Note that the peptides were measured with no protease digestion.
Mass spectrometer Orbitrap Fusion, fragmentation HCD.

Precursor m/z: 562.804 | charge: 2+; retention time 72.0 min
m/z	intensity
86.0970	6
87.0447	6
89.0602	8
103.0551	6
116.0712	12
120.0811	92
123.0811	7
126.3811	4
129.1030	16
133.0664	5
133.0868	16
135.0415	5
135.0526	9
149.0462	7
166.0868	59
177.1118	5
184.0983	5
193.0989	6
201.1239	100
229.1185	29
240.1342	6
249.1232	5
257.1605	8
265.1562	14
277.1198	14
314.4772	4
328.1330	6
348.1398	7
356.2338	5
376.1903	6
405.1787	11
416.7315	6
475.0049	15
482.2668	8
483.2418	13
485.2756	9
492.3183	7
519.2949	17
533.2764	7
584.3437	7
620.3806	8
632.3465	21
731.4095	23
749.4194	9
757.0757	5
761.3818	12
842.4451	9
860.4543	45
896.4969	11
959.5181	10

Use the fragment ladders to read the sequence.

The neutral mass is 1123.593 Da for the 2+ precursor at m/z 562.804.

Here is the y series, read from the C-terminus and starting from water plus a proton (19.018):
y1 166.0868: +147.0690 = F
y2 265.1562: +99.0694 = V
y4 492.3183: +227.1621 = possibly K + V
y5 620.3806: +128.0623 = Q
y6 749.4194: +129.0388 = E
y7 896.4969: +147.0775 = F
Last y -> MH+ (whole peptide): 228.10 = possibly D + L/I, or E + V, or M + P, or N + N

b-ion series, N-terminus onward, starting at 1.007 (a proton):
b2 229.1185: +228.1112 = possibly D + L/I, or E + V, or M + P
b3 376.1903: +147.0718 = F
b 761.3818: +385.1915 = an unread stretch
b 860.4543: +99.0725 = V
b 959.5181: +99.0638 = V
Whole peptide (MH+, less water) minus the last b ion: 147.07 = F

b 761.3818 plus y 492.3183 differs from the neutral mass plus two protons by 128.09 = K

The steps fix [228.1112 Da]FEQKVVF, where a mass stands for residues that they leave open.

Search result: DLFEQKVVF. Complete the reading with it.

DL accounts for the 228.1112 gap (calc. 228.111).
Its calculated mass is 1123.591 Da, and the precursor gives 1123.593.

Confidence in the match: 99%
Annotated peaks: 86.0970 is immonium L/I, 120.0811 is immonium F, 166.0868 is y1, 201.1239 is a2, 229.1185 is b2, 249.1232 is int. FE-CO, 257.1605 is int. QK, 265.1562 is y2, 277.1198 is int. FE, 376.1903 is b3, 405.1787 is int. FEQ, 485.2756 is int. EQKV, 492.3183 is y4, 533.2764 is int. FEQK, 620.3806 is y5, 731.4095 is y6-H2O, 749.4194 is y6, 761.3818 is b6, 842.4451 is b7-H2O, 860.4543 is b7, 896.4969 is y7, 959.5181 is b8